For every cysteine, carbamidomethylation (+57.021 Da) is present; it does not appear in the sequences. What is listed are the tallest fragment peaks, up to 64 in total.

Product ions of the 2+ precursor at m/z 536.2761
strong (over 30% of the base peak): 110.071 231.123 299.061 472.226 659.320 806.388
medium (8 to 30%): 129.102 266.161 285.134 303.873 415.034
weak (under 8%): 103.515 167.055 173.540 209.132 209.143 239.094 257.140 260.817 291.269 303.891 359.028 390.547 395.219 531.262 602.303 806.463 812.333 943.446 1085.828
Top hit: KHFGAGGNQR, very strong
PTMs: none | Mass error: +0.6 ppm | Cleavages seen: 5 of 9 | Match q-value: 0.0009 | Protein's organism: Homo sapiens | Order not fixed by the main ion series: G6-R10
Peak annotations: immonium H = 110.07, int. HF-CO = 257.14, b2 = 266.16, int. HF = 285.13, b3-H2O = 395.22, y9++ = 472.23, y5 = 531.26, y6 = 602.30, y7 = 659.32, y8 = 806.39, y9 = 943.45

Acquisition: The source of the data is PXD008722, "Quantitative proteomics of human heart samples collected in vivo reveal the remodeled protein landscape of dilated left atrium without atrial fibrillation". Source organism: Homo sapiens. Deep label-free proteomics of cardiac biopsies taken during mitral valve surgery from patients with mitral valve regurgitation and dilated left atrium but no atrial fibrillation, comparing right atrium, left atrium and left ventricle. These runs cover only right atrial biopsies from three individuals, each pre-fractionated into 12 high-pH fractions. Experimental condition: material: right atrium biopsy; clinical group: mitral valve regurgitation; fraction: 5. Digestion protease: trypsin. Fragment spectra were generated by HCD and measured on Q Exactive.